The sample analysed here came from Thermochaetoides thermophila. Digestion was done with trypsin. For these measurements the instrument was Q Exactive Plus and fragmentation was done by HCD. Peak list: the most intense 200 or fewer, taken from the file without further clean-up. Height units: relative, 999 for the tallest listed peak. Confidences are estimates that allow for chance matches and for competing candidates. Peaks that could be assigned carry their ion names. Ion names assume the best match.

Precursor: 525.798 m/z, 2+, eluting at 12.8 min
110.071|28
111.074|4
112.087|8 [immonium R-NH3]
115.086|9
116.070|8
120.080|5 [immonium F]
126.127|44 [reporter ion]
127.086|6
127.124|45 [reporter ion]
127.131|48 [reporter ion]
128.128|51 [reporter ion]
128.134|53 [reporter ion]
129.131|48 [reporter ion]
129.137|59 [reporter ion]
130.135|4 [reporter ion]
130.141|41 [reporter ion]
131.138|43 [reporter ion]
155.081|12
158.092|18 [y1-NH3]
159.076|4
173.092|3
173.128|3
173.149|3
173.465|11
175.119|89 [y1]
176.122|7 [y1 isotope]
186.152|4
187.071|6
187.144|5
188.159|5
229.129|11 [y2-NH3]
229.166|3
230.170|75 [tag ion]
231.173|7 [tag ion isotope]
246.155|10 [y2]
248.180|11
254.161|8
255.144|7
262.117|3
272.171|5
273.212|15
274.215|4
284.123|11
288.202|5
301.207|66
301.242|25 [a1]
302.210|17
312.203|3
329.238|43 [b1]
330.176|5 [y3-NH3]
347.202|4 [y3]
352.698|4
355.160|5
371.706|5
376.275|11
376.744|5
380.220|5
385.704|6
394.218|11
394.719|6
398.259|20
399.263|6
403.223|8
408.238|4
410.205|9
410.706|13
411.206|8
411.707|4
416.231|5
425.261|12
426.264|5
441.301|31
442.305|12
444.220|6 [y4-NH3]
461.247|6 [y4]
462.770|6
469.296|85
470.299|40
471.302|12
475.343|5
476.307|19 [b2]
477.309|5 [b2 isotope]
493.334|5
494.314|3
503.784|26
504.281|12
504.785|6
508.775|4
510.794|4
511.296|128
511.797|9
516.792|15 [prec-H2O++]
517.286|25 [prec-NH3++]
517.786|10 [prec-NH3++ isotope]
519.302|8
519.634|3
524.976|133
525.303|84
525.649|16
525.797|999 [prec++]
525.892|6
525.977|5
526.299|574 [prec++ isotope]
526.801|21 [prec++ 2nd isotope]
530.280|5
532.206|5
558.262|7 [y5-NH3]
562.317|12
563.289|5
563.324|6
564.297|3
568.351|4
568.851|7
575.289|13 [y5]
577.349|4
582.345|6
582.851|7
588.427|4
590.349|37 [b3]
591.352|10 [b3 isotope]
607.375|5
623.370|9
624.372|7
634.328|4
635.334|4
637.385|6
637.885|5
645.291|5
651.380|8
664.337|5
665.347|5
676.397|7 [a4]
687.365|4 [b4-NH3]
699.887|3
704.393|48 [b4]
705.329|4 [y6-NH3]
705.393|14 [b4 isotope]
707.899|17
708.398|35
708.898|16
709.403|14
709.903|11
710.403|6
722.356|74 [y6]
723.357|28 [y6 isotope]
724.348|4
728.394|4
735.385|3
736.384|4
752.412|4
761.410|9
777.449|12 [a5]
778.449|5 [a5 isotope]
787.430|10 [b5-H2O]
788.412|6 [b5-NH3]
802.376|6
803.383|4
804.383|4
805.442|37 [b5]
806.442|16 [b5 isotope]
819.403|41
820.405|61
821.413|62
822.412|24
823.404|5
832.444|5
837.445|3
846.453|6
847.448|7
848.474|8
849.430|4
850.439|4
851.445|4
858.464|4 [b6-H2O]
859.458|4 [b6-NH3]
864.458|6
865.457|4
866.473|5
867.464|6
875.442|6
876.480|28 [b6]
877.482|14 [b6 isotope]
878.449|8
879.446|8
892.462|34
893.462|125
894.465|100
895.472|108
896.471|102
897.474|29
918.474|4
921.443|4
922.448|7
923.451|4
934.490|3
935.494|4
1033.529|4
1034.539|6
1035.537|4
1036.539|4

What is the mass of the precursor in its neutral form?
1049.581 Da, obtained as 2 × (m/z − 1.00728).

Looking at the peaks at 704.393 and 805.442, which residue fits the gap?
The residue matching the gap of 101.049 is threonine (T), residue mass 101.048.

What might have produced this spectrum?
(+229.16)-VFNNTAR 99%

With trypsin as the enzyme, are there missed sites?
No missed cleavages.

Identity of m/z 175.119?
m/z 175.119 is due to y1, that is, the last residue (R), charge 1+.